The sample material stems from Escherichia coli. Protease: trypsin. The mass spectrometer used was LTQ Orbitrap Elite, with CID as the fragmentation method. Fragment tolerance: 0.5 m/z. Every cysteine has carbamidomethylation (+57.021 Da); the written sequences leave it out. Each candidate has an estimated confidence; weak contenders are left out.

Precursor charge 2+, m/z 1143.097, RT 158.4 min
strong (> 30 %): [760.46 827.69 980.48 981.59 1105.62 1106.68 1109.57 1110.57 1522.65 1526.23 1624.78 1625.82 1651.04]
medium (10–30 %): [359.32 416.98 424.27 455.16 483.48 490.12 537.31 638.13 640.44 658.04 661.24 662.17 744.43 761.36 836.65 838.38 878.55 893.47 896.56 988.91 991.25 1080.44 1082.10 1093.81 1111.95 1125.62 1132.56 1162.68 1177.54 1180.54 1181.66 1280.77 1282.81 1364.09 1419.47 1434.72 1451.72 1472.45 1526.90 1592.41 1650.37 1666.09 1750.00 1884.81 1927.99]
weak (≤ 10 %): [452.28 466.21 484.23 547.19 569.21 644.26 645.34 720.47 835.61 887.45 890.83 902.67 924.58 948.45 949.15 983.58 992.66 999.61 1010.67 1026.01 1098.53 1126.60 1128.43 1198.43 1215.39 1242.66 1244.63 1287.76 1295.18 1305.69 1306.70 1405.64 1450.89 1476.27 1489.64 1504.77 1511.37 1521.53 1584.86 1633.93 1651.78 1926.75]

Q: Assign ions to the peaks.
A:
mz,ion
359.32,y3
424.27,b5
537.31,b6
547.19,y5
640.44,y12²⁺
644.26,y6-NH3
661.24,y6
662.17,y6 isotope
760.46,y7
835.61,b9
980.48,y9
1105.62,b12
1106.68,b12 isotope
1109.57,y10
1110.57,y10 isotope
1180.54,y11
1181.66,y11 isotope
1287.76,b14-H2O
1305.69,b14
1306.70,b14 isotope
1504.77,y15-NH3
1624.78,b17

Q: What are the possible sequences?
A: [-17.0265]-QVAAALVQAGNVAEGYVNGMLAR
ID confidence: 99%

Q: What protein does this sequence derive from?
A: Multiphosphoryl transfer protein (fruB, P69812), residues 24 to 46.

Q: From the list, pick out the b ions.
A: b5, b6, b9, b12, b14 and b17.

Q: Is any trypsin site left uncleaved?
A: No missed cleavages.

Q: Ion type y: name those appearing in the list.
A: y3, y5, y6, y7, y9, y10, y11 and y12.